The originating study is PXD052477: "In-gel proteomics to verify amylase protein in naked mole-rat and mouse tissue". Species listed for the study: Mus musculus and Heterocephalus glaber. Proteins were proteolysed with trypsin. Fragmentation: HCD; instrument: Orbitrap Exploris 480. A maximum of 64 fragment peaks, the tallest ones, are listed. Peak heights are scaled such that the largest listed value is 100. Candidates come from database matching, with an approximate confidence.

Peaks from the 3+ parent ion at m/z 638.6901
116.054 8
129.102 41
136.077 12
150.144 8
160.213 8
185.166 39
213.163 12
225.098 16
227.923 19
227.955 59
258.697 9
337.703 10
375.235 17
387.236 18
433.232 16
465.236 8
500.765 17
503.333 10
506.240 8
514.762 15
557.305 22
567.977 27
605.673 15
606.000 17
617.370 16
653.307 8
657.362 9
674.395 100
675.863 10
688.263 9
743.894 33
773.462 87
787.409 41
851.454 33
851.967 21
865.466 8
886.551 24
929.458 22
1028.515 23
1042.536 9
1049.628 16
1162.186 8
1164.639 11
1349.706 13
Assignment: VLKSHGQDYLVGNKLSR (prob. 99%)
PTMs: none; Monoisotopic mass: 1913.0483 Da; Precursor error: +0.1 ppm; Matched intensity: 66%; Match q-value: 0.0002; Protein match: Glutathione S-transferase (LOC101714852, G5BC72); Position in protein: 139-155; Precursor neutral mass: 1913.048 Da; Order not fixed by the main ion series: V1-L2, G6-Q7, L15-R17
Assigned peaks: {"Imm-Y": 136.077, "a2": 185.166, "b2": 213.163, "int SH": 225.098, "y6++": 337.703, "y3": 375.235, "y7++": 387.236, "b8++": 433.232, "y4": 503.333, "b9-NH3++": 506.240, "b9++": 514.762, "y15+++": 567.977, "y5": 617.370, "y6-NH3": 657.362, "y6": 674.395, "y13++": 743.894, "y7": 773.462, "y14++": 787.409, "y15++": 851.454, "b8": 865.466, "y8": 886.551, "b9": 1028.515, "y9": 1049.628, "y10": 1164.639, "y12": 1349.706}